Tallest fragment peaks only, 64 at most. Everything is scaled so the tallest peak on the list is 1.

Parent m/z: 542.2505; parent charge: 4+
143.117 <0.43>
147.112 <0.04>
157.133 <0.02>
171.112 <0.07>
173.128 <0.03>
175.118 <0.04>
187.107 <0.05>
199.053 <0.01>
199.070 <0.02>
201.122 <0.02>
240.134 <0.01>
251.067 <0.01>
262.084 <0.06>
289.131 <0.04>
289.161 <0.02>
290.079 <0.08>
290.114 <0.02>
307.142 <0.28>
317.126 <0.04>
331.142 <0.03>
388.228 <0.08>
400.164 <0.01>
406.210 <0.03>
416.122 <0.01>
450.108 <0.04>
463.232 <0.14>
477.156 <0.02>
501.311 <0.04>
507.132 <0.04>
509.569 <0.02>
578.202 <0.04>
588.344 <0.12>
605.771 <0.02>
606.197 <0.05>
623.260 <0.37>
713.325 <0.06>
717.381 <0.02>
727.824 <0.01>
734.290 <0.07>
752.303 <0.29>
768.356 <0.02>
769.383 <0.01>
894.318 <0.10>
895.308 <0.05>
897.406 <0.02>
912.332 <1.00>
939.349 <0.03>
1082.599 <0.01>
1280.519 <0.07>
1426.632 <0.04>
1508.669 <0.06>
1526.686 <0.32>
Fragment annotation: y1 +R = 175.118, y6 = 769.383, y17^2 = 897.406, a2 = 187.107
Top hit: DVTGSPRPGGDGEGDTNHIER, probability 0.60
Precursor neutral mass: 2164.973 Da

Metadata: The biological source of the sample is Homo sapiens. The sample: material: kidney glomeruli (laser-microdissected, FFPE biopsy); clinical group: control (time zero kidney transplant). Protease used: trypsin. Measured on Q Exactive.